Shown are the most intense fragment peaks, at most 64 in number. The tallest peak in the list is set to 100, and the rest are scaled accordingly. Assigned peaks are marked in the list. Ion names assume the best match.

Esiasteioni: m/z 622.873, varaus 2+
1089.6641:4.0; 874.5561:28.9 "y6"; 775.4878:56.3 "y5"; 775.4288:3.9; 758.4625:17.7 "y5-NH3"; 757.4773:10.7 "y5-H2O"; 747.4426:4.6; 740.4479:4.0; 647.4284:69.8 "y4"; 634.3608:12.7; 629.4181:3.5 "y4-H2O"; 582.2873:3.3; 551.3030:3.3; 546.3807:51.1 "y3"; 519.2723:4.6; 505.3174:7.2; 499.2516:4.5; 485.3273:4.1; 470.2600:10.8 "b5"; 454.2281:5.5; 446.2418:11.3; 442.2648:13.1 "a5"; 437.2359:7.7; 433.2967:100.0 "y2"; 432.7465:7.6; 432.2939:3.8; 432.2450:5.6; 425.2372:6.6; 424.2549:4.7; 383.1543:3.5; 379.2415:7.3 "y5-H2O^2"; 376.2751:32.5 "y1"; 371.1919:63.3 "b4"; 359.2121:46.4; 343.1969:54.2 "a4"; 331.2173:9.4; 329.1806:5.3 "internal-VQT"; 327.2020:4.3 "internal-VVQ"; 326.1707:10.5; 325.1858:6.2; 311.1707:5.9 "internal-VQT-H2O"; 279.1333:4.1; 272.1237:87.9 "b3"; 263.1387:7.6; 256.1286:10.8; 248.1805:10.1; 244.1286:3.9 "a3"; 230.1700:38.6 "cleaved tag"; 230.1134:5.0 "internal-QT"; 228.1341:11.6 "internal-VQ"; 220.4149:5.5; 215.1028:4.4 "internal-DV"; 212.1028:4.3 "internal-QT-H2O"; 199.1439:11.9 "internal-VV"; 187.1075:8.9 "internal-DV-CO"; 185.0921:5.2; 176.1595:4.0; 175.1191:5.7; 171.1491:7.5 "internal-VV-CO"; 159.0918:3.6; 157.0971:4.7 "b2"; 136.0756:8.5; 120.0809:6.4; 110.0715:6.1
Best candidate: VGDVVQTLGK[TMT6plex] (0.99)
PTMs: a TMT 6/10/11-plex tag on K10
Elemental formula: C52[13C]4H98N13[15N]O17
Calculated monoisotopic mass: 1243.7339 Da
Explained intensity: 73%
Cleavages seen: 8 of 9
Source protein: Mechanosensitive ion channel family protein (DQK91_15825, A0A6P1ZDD9)
Location: 141-150
Order not fixed by the main ion series: V1-G2

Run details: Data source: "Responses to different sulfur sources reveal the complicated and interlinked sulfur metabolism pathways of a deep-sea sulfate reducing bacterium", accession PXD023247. Derived from Oceanidesulfovibrio marinus. The sample: run type: fraction series; strain: CS1; material: cells. Proteins were subjected to digestion with trypsin. The spectra come from Q Exactive Plus, and fragmentation was by HCD.